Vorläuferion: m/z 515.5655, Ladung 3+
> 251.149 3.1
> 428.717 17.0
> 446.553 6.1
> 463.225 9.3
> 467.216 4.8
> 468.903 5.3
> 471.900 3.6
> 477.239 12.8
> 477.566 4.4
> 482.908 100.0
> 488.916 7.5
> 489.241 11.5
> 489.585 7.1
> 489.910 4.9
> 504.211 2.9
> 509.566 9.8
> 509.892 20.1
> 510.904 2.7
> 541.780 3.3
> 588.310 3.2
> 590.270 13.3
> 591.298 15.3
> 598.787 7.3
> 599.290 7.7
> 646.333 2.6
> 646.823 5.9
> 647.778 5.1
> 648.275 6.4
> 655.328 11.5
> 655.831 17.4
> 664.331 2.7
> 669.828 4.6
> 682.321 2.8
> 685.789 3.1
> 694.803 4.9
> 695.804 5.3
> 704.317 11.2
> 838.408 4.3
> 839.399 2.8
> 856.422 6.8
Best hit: HLDRS(+79.97)PESDRPR
Confidence: 99%
Modified residues: phosphorylation on S5
Mass error: -9.4 ppm
Cleavages seen: 5 of 11
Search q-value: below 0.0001
From protein: RNA-binding protein 15 (RBM15, Q96T37)
Location: 652-663
Organism: Homo sapiens
Residues whose order the peaks leave open: R4-S5, P6-P11
Ions assigned:
> 251.149 3.1 b_2
> 428.717 17.0 y_7++
> 446.553 6.1 n/a
> 463.225 9.3 y_8-H3PO4++
> 467.216 4.8 n/a
> 468.903 5.3 n/a
> 471.900 3.6 n/a
> 477.239 12.8 n/a
> 477.566 4.4 n/a
> 482.908 100.0 precursor-H3PO4+++
> 488.916 7.5 n/a
> 489.241 11.5 n/a
> 489.585 7.1 n/a
> 489.910 4.9 n/a
> 504.211 2.9 n/a
> 509.566 9.8 precursor-H2O+++
> 509.892 20.1 precursor-NH3+++
> 510.904 2.7 n/a
> 541.780 3.3 n/a
> 588.310 3.2 n/a
> 590.270 13.3 y_9++
> 591.298 15.3 b_5-H3PO4
> 598.787 7.3 y_10-H3PO4++
> 599.290 7.7 y_10-H3PO4++ isotope
> 646.333 2.6 n/a
> 646.823 5.9 n/a
> 647.778 5.1 y_10++
> 648.275 6.4 y_10++ isotope
> 655.328 11.5 y_11-H3PO4++
> 655.831 17.4 y_11-H3PO4++ isotope
> 664.331 2.7 n/a
> 669.828 4.6 n/a
> 682.321 2.8 n/a
> 685.789 3.1 b_11++
> 694.803 4.9 n/a
> 695.804 5.3 y_11-NH3++
> 704.317 11.2 y_11++
> 838.408 4.3 y_7-H2O
> 839.399 2.8 y_7-NH3
> 856.422 6.8 y_7

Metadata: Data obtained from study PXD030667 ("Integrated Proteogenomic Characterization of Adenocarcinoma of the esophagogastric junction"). Taxonomy: Homo sapiens. Digestion was done with trypsin. Acquisition was done on autoflex.